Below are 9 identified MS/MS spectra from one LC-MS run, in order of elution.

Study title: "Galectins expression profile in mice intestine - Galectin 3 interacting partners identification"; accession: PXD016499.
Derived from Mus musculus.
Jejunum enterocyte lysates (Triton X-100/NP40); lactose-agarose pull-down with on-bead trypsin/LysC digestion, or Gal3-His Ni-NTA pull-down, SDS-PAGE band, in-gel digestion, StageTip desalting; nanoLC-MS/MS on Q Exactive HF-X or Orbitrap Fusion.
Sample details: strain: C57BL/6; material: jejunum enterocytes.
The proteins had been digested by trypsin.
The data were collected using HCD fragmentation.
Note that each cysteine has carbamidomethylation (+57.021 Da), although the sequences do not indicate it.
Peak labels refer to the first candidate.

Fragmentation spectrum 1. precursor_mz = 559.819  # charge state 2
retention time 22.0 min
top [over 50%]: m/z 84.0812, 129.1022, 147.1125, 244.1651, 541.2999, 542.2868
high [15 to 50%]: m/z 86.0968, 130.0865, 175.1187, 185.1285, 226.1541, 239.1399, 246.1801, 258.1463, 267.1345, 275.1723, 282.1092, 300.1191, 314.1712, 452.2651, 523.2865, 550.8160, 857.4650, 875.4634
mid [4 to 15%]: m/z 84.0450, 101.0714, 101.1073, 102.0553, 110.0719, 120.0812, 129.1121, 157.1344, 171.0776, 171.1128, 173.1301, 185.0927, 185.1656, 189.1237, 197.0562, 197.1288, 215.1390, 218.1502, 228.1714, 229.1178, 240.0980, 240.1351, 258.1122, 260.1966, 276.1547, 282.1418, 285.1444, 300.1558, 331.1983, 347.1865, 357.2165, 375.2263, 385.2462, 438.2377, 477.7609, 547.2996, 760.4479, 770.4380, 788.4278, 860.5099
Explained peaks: [(147.1125, "y1+"), (244.1651, "y2+"), (331.1983, "y3+"), (547.2996, "b4+"), (788.4278, "b6+"), (875.4634, "b7+"), (438.2377, "b7++"), (129.1022, "y1-H2O+"), (130.0865, "y1-NH3+"), (226.1541, "y2-H2O+"), (314.1712, "y3-NH3+"), (770.4380, "b6-H2O+"), (857.4650, "b7-H2O+"), (477.7609, "b8-H2O++"), (101.1073, "a1+"), (760.4479, "a6+"), (550.8160, "precursor-H2O++"), (84.0450, "Imm-Q-NH3"), (84.0812, "Imm-K-NH3"), (86.0968, "Imm-L/I"), (101.0714, "Imm-Q"), (120.0812, "Imm-F"), (129.1121, "Imm-R")]
Top hit: KFRDQLSPK
How sure: 0.95
Calculated monoisotopic mass: 1117.6244 Da; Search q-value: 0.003; Source protein: Unconventional myosin-Ia (Myo1a, O88329); Position in protein: 831-839; Organism: Mus musculus

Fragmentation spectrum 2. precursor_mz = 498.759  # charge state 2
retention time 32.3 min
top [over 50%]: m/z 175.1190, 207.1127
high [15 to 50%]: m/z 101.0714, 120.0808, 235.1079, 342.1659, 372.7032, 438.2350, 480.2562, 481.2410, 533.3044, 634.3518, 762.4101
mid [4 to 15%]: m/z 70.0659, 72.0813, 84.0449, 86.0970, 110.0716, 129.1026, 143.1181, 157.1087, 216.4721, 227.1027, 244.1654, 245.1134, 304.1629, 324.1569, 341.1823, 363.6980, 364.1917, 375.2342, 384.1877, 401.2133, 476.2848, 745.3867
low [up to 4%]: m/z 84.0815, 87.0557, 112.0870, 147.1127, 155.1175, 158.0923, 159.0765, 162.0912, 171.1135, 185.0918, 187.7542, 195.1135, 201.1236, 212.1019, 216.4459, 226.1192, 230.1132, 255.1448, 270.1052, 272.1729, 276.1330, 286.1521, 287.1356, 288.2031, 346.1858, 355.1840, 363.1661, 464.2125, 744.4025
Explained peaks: [(175.1190, "y1+"), (288.2031, "y2+"), (375.2342, "y3+"), (476.2848, "y4+"), (533.3044, "y5+"), (634.3518, "y6+"), (762.4101, "y7+"), (235.1079, "b2+"), (363.1661, "b3+"), (464.2125, "b4+"), (157.1087, "y1-H2O+"), (158.0923, "y1-NH3+"), (744.4025, "y7-H2O+"), (745.3867, "y7-NH3+"), (372.7032, "y7-H2O++"), (207.1127, "a2+"), (159.0765, "int. TG"), (201.1236, "int. SI"), (212.1019, "int. QT-H2O"), (230.1132, "int. QT"), (276.1330, "int. FQ"), (287.1356, "int. QTG"), (84.0449, "Imm-Q-NH3"), (86.0970, "Imm-L/I"), (101.0714, "Imm-Q"), (112.0870, "Imm-R-NH3"), (120.0808, "Imm-F")]
Top hit: SFQTGTSIR
How sure: 0.99
Calculated monoisotopic mass: 995.5036 Da; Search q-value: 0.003; Source protein: Protein transport protein Sec24A (Sec24a, Q3U2P1); Position in protein: 908-916; Organism: Mus musculus

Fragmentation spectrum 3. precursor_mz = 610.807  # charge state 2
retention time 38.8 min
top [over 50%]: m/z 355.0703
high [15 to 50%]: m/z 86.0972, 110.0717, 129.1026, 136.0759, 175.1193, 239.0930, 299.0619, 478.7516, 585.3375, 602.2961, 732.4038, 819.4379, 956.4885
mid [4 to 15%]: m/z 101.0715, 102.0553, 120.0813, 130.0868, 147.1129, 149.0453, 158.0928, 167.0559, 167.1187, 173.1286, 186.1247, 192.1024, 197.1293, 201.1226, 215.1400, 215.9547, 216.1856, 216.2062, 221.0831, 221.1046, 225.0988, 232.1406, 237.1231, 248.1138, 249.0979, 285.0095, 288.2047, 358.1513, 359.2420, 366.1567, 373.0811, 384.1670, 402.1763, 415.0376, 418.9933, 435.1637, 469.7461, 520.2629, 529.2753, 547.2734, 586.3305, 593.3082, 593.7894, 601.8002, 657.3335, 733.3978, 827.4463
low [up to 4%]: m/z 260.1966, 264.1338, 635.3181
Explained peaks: [(175.1193, "y1+"), (288.2047, "y2+"), (359.2420, "y3+"), (585.3375, "y5+"), (732.4038, "y6+"), (819.4379, "y7+"), (956.4885, "y8+"), (478.7516, "y8++"), (529.2753, "y9++"), (402.1763, "b3+"), (158.0928, "y1-NH3+"), (469.7461, "y8-H2O++"), (384.1670, "b3-H2O+"), (237.1231, "a2+"), (601.8002, "precursor-H2O++"), (602.2961, "precursor-NH3++"), (225.0988, "int. HS"), (86.0972, "Imm-L/I"), (102.0553, "Imm-E"), (110.0717, "Imm-H"), (120.0813, "Imm-F"), (136.0759, "Imm-Y")]
Top hit: YTHSFPEALR
How sure: 0.99
Calculated monoisotopic mass: 1219.5986 Da; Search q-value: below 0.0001; Source protein: NAD kinase 2, mitochondrial (Nadk2, Q8C5H8); Position in protein: 186-195; Organism: Mus musculus

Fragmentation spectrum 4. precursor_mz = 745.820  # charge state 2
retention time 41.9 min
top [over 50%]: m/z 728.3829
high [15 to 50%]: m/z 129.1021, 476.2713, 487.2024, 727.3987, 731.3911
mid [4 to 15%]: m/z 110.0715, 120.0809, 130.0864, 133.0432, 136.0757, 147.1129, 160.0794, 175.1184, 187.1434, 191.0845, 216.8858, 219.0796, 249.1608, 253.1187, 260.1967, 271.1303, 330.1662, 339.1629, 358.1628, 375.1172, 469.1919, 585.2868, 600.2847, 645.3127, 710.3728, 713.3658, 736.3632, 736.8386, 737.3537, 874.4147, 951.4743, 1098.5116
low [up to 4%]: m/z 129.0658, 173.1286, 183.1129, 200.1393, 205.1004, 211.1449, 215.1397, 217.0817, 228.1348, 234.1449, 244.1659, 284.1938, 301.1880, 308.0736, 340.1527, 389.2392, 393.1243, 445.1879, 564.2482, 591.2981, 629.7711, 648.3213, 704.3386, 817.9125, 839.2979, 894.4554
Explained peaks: [(147.1129, "y1+"), (476.2713, "y4+"), (731.3911, "y7+"), (894.4554, "y8+"), (951.4743, "y9+"), (1098.5116, "y10+"), (629.7711, "y11++"), (393.1243, "b3+"), (129.1021, "y1-H2O+"), (130.0864, "y1-NH3+"), (375.1172, "b3-H2O+"), (205.1004, "a2+"), (330.1662, "int. TLD"), (585.2868, "int. PGTTLD"), (133.0432, "Imm-C(cam)"), (136.0757, "Imm-Y")]
Top hit: MTCM[Oxidation]GYPGTTLDK
How sure: 0.98
Calculated monoisotopic mass: 1489.6251 Da; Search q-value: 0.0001; Source protein: Alpha-N-acetylgalactosaminidase (Naga, Q9QWR8); Position in protein: 125-137; Organism: Mus musculus

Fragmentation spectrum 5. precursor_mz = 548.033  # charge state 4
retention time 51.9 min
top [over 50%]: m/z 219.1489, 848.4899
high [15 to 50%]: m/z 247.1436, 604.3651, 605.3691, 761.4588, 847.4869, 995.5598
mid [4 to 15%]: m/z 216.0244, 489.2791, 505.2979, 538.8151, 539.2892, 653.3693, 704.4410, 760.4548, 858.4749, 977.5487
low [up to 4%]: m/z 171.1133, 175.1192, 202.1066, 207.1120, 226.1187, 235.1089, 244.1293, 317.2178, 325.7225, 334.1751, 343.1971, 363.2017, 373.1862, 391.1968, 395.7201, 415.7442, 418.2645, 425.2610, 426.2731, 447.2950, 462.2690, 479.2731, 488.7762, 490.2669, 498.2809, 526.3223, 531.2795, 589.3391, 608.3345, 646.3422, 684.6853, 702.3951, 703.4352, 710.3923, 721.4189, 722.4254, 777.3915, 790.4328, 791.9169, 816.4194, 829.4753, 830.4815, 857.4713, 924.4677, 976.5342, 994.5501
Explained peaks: [(175.1192, "y1+"), (425.2610, "y3+"), (653.3693, "y5+"), (790.4328, "y6+"), (395.7201, "y6++"), (976.5342, "y8+"), (488.7762, "y8++"), (539.2892, "y9++"), (646.3422, "y11++"), (710.3923, "y12++"), (791.9169, "y13++"), (684.6853, "y18+++"), (816.4194, "b15-H2O++")]
Top hit: HPGDSIYKDVTSVHLDHLR
How sure: 0.90
Calculated monoisotopic mass: 2188.1025 Da; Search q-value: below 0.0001; Source protein: [Pyruvate dehydrogenase [acetyl-transferring]]-phosphatase 2, mitochondrial (Pdp2, Q504M2); Position in protein: 195-213; Organism: Mus musculus
Apparently also in the isolation window: VFSGVVSTGLK, charge 2, m/z 547.32; its peaks: b2+ 247.1436, y3+ 317.2178, b3+ 334.1751, b4+ 391.1968, y4+ 418.2645, b5+ 490.2669, y5+ 505.2979, b6+ 589.3391, y6+ 604.3651, y7+ 703.4352, y8+ 760.4548, y9+ 847.4869

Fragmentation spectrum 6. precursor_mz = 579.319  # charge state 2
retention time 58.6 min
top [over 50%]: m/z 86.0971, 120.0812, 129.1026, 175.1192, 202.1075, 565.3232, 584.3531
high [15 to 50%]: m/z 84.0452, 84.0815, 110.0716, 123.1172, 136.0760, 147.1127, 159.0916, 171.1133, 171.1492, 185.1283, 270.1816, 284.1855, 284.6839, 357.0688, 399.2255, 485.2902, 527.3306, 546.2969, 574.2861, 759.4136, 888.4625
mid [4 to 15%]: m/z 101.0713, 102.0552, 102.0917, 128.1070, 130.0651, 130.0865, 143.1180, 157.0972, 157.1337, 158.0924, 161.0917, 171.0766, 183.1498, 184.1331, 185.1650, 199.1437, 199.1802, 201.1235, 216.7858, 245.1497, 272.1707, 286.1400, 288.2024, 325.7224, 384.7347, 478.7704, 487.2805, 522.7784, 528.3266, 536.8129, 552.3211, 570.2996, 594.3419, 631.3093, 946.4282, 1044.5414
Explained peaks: [(175.1192, "y1+"), (272.1707, "y2+"), (631.3093, "y6+"), (759.4136, "y7+"), (888.4625, "y8+"), (157.0972, "b2+"), (270.1816, "b3+"), (399.2255, "b4+"), (158.0924, "y1-NH3+"), (129.1026, "a2+"), (84.0452, "Imm-E-H2O"), (84.0815, "Imm-K-NH3"), (86.0971, "Imm-L/I"), (101.0713, "Imm-Q"), (102.0552, "Imm-E")]
Top hit: GVIEKSSQGPR
How sure: 0.99
Calculated monoisotopic mass: 1156.6200 Da; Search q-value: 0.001; Source protein: Alkyldihydroxyacetonephosphate synthase, peroxisomal (Agps, Q8C0I1); Position in protein: 330-340; Organism: Mus musculus

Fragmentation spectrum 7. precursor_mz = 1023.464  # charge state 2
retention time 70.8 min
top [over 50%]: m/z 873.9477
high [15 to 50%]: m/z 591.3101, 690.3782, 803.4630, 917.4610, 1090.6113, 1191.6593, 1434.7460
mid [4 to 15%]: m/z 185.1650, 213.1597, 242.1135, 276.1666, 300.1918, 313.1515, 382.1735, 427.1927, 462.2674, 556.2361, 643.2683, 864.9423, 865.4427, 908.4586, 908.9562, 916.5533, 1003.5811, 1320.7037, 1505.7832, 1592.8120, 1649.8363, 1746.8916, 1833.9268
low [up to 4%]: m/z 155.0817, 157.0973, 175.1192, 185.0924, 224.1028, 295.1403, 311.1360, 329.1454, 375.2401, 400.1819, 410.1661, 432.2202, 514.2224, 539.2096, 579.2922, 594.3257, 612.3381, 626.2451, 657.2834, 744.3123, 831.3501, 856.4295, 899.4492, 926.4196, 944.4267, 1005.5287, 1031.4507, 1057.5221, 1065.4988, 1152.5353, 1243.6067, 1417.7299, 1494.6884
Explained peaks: [(432.2202, "y5+"), (579.2922, "y6+"), (1065.4988, "y11+"), (1152.5353, "y12+"), (1494.6884, "y16+")]
Top hit: AVMSYGGDLSNGSDLFGGNGK
How sure: 0.90
Calculated monoisotopic mass: 2044.9160 Da; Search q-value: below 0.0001; Source protein: Keratin, type I cytoskeletal 20 (Krt20, Q9D312); Position in protein: 58-78; Organism: Mus musculus

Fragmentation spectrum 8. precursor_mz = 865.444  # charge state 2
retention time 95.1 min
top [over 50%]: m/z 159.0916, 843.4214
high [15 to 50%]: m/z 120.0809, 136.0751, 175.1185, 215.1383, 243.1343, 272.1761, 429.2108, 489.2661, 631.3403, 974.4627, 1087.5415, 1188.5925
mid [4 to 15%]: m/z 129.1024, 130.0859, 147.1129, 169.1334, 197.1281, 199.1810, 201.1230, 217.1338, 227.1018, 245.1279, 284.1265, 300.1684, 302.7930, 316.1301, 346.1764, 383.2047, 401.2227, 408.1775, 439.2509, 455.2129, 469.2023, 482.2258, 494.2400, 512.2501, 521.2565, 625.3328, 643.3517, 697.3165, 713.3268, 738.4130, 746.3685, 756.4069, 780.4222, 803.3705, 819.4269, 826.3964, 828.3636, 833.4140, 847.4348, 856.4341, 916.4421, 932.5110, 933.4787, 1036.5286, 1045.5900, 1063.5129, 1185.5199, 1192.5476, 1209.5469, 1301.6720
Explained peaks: [(147.1129, "y1+"), (489.2661, "y4+"), (631.3403, "y6+"), (746.3685, "y7+"), (843.4214, "y8+"), (974.4627, "y9+"), (1087.5415, "y10+"), (1188.5925, "y11+"), (1301.6720, "y12+"), (243.1343, "b2+"), (429.2108, "b3+"), (643.3517, "b5+"), (129.1024, "y1-H2O+"), (130.0859, "y1-NH3+"), (826.3964, "y8-NH3+"), (625.3328, "b5-H2O+"), (738.4130, "b6-H2O+"), (215.1383, "a2+"), (401.2227, "a3+"), (856.4341, "precursor-H2O++"), (272.1761, "int. WL-CO"), (284.1265, "int. PDA"), (300.1684, "int. WL"), (316.1301, "int. EW"), (469.2023, "int. PDAAN"), (159.0916, "Imm-W")]
Top hit: LEWLTLMPDAANLDK
How sure: 0.99
Calculated monoisotopic mass: 1728.8757 Da; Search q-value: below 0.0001; Source protein: Extended synaptotagmin-2 (Esyt2, Q3TZZ7); Position in protein: 427-441; Organism: Mus musculus

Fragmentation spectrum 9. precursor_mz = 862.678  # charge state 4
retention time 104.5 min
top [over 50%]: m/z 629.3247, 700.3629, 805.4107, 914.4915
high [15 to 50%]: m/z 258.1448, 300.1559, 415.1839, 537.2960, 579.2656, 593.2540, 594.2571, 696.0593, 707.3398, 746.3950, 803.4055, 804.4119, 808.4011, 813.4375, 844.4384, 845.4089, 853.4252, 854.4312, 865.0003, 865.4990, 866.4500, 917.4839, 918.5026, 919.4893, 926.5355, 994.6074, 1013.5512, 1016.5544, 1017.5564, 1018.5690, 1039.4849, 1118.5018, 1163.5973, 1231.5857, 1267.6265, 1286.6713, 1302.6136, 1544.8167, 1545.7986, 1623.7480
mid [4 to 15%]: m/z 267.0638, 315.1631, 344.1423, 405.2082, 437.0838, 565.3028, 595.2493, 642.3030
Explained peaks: [(629.3247, "y5+"), (315.1631, "y5++"), (700.3629, "y6+"), (813.4375, "y7+"), (914.4915, "y8+"), (1013.5512, "y9+"), (1286.6713, "y11+"), (1118.5018, "b10+"), (1231.5857, "b11+"), (1302.6136, "b12+"), (1623.7480, "b15+"), (1267.6265, "b23++")]
Top hit: SFEANAFHDVLATYGPLDNVCIVTLAPELDR
How sure: 0.90
Calculated monoisotopic mass: 3446.6817 Da; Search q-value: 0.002; Source protein: N-acetylglucosamine-6-phosphate deacetylase (Amdhd2, Q8JZV7); Position in protein: 162-192; Organism: Mus musculus